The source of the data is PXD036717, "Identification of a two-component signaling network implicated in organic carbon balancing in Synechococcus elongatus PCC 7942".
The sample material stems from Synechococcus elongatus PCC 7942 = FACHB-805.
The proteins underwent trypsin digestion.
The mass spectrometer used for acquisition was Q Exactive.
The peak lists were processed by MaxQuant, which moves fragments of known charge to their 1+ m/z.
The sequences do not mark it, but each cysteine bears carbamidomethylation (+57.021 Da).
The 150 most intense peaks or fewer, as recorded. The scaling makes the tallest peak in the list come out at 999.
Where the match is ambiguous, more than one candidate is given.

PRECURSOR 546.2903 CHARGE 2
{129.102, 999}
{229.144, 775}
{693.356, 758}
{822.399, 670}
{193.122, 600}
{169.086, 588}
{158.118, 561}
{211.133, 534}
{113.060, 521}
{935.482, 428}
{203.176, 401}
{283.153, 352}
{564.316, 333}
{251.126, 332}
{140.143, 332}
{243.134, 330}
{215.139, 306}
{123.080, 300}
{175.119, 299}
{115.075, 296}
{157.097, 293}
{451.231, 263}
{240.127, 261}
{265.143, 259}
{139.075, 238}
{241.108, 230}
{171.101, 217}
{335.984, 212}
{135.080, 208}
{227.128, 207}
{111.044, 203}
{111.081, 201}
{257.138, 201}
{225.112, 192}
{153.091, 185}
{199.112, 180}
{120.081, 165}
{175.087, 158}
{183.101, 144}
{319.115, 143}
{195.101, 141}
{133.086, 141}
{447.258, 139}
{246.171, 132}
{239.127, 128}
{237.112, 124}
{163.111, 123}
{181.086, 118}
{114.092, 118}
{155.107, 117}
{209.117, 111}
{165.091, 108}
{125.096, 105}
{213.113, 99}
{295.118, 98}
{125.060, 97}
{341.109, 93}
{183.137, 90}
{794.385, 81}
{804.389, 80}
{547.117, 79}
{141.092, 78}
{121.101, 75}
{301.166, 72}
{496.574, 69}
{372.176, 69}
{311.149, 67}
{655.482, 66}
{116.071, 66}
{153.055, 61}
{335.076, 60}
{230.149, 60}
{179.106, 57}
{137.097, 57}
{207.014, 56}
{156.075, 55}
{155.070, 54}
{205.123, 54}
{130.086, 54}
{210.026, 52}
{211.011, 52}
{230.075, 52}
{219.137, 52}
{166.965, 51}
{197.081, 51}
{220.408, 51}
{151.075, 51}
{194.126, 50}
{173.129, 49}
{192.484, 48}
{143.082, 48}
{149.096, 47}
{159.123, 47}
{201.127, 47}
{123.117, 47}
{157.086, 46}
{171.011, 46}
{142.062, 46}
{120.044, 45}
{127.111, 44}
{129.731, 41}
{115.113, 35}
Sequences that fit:
1. GVLEEIFER	0.99
Modifications: none | Calculated mass: 1090.5659 Da | Mass error: +0.2 ppm | Intensity explained: 24% | Order not shown by the fragments: G1-V2, F7-E8
Fragment matches: 120.081 is imm. F, 129.102 is a2, 157.097 is b2, 175.119 is y1, 372.176 is int LEE, 451.231 is y3, 564.316 is y4, 693.356 is y5, 804.389 is y6-H2O, 822.399 is y6, 935.482 is y7